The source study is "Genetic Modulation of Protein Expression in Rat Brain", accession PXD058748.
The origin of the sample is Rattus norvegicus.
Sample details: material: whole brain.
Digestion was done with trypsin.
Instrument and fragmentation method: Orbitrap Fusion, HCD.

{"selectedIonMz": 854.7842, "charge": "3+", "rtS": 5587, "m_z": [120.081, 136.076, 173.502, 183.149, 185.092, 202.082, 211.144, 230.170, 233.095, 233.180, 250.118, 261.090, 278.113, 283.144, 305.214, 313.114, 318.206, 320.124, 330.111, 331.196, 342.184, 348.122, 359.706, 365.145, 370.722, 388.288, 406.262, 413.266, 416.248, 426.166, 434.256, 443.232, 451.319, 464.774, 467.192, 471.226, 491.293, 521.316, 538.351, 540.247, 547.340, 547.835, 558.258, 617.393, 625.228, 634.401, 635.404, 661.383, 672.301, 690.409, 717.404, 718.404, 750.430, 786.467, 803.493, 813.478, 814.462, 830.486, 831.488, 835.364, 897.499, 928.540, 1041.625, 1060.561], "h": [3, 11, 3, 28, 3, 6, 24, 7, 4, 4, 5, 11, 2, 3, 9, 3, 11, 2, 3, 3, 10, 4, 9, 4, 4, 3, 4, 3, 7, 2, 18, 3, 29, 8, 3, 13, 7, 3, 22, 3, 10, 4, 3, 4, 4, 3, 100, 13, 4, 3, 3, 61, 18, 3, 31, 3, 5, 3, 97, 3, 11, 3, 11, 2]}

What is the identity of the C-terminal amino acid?
K, that is, lysine.

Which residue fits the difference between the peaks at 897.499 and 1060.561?
The gap comes to 163.062. The residue that fits is tyrosine (Y), residue mass 163.063.

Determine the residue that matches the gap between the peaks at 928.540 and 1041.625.
Observed 113.085, residue mass 113.084, matched to leucine or isoleucine (L/I).

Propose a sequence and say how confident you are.
  [TMTpro]-ELNGLPIMESNYFDPSK[TMTpro] (99%)

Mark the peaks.
mz,ion
635.404,y3
831.488,b5
718.404,b4
803.493,a5
451.319,y1
183.149,int LP-CO
211.144,int LP
538.351,y2
434.256,b1
750.430,y4
471.226,int PIME
661.383,b3
261.090,int ME
897.499,y5
136.076,immonium Y
318.206,y3++
1041.625,b7
547.340,b2
342.184,int PIM
305.214,tag ion
202.082,int SN
814.462,b5-NH3
250.118,int NY-CO
365.145,int SNY
672.301,int PIMESN
348.122,int MES
617.393,y3-H2O
233.095,int ME-CO
406.262,a1
928.540,b6
185.092,int PS
330.111,int MES-H2O
813.478,b5-H2O
690.409,a4
558.258,int PIMES
120.081,immonium F
426.166,int YFD
278.113,int NY
1060.561,y6

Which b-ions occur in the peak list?
b1, b2, b3, b4, b5, b6 and b7.

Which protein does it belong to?
NADH dehydrogenase [ubiquinone] 1 beta subcomplex subunit 11, mitochondrial (Ndufb11, A6JZT7), residues 128 to 144.

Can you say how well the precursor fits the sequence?
Error in ppm: -1.0 (calculated m/z 854.7850).

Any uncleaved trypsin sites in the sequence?
No missed cleavages.